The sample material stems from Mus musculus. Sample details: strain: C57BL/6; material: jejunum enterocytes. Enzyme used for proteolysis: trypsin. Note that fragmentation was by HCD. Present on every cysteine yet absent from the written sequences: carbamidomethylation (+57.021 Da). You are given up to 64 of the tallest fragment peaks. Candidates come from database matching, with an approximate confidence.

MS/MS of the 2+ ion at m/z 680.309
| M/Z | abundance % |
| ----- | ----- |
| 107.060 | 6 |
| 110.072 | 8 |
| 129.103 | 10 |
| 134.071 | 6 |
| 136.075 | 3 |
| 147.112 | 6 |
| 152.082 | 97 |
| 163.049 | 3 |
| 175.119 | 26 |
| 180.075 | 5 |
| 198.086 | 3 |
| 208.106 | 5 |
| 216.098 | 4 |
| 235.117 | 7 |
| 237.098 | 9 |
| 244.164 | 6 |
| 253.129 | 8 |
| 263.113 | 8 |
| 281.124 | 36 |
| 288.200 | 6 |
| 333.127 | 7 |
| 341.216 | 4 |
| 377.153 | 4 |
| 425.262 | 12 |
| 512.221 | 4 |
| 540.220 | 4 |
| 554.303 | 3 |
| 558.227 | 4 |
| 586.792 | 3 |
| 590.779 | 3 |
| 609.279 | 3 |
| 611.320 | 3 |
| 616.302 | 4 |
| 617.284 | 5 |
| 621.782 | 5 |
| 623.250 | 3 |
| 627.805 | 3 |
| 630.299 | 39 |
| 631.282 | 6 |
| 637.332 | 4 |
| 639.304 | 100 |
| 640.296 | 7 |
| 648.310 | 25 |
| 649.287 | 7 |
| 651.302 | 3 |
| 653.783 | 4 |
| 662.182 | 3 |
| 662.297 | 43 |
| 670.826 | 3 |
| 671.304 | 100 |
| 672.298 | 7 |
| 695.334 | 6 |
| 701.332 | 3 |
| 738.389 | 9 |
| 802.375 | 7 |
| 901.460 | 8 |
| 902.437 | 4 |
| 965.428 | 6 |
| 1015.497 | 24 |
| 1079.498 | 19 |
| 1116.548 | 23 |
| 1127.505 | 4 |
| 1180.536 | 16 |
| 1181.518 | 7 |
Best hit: [+42.0106]-HTNYTM[+15.9949]EHIR
Confidence: toss-up, 40%
Could also be: [+42.0106]-HTNYTM[+15.9949]EHLR [toss-up, 40%]
Leucine and isoleucine cannot be told apart here.
Observed mass: 1358.603 Da
Marked peaks under the best match:
110.072	H immonium
136.075	Y immonium
152.082	a1+
175.119	y1+
180.075	b1+
198.086	int TN-H2O
216.098	int TN
253.129	a2+
263.113	b2-H2O+
281.124	b2+
288.200	y2+
377.153	b3-H2O+
425.262	y3+
540.220	b4-H2O+
554.303	y4+
558.227	b4+
590.779	y9++
648.310	precursor-CH4SO++
671.304	precursor-H2O++
701.332	y5+
738.389	y6-CH4SO+
802.375	y6+
1015.497	y8-CH4SO+
1079.498	y8+
1180.536	y9+